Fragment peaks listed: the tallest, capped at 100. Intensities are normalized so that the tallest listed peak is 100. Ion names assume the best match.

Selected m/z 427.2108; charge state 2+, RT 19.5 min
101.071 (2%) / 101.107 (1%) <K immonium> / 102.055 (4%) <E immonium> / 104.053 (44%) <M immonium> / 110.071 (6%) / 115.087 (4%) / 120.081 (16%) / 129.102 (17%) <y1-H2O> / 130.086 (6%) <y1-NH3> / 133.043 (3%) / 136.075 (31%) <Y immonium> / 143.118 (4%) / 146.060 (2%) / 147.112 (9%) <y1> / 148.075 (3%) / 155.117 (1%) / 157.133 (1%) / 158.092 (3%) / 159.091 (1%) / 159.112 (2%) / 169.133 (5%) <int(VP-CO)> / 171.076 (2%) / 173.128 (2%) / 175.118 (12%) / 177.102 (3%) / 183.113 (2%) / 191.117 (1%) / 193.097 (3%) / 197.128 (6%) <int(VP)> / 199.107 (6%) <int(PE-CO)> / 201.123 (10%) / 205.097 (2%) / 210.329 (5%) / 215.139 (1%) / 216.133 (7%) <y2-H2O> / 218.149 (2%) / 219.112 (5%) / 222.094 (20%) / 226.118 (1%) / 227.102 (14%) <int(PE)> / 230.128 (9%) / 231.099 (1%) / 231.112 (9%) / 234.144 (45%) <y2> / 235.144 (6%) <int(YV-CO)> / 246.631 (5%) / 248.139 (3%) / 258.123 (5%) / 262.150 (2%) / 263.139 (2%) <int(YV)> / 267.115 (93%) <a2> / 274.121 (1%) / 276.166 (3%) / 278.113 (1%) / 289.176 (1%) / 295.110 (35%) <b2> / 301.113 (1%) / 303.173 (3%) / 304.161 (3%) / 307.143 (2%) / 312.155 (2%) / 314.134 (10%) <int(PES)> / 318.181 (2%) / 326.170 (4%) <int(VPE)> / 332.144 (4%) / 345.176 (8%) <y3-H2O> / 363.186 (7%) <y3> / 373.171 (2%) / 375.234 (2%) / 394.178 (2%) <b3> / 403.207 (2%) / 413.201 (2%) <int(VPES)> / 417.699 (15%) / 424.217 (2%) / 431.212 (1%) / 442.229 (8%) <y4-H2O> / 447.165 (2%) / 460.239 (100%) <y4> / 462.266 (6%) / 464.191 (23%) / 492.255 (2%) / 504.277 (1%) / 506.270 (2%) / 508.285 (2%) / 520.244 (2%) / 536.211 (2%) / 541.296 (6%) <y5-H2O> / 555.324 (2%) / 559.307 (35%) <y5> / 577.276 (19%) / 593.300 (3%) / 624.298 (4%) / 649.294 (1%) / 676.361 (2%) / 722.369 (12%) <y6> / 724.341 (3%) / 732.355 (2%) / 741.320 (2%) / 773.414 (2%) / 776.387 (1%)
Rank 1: MYVPESK
Estimated confidence: 0.99
Modified residues: none | Formula: C38H60N8O12S | Theoretical neutral mass: 852.4051 Da | Error: +2.2 ppm | Bond coverage: 6 of 6 | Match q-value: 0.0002 | Source protein: Multifunctional fusion protein (LOC116293545, A0A6P8HW32) | Position in protein: 345-351

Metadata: Material from Actinia fragacea was analysed. Recorded for this sample: material: nematocysts; extract: SDT buffer protein extract, trypsin digest. Enzyme: trypsin. The mass spectrometer was Q Exactive HF.